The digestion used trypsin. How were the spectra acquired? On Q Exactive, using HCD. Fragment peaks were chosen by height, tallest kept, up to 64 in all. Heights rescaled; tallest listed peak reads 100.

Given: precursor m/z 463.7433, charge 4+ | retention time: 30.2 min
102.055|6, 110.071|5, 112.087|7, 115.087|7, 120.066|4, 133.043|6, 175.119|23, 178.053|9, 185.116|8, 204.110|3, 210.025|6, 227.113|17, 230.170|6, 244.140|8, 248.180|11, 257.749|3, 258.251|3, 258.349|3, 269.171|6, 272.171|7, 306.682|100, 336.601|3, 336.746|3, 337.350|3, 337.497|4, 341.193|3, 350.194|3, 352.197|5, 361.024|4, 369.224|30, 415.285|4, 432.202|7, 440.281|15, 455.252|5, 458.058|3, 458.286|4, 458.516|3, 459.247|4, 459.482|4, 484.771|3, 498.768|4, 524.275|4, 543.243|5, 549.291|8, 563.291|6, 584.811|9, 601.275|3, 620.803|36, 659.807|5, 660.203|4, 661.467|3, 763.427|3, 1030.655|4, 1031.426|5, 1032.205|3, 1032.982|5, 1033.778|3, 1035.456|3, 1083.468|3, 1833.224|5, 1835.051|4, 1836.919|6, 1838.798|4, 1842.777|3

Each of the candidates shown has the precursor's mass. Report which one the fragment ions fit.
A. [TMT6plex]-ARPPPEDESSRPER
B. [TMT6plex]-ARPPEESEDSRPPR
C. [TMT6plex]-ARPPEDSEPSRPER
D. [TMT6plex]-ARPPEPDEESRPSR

Select B ([TMT6plex]-ARPPEESEDSRPPR). Series b and y, matched ions: 2 for A, 10 for B, 2 for C and 2 for D.

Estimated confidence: high
Ion assignments:
- 102.06: E immonium
- 112.09: R-NH3 immonium
- 175.12: y1
- 185.12: y3^2+
- 230.17: intact tag
- 244.14: internal SR
- 269.17: b3-NH3^2+
- 272.17: y2
- 306.68: y5^2+
- 341.19: internal SRP
- 352.20: y3-NH3
- 369.22: y3
- 440.28: b2-NH3
- 455.25: b6^2+
- 459.48: prec-NH3^4+
- 498.77: b7^2+
- 563.29: b8^2+
- 601.28: y10^2+
- 620.80: b9^2+
- 763.43: b5-NH3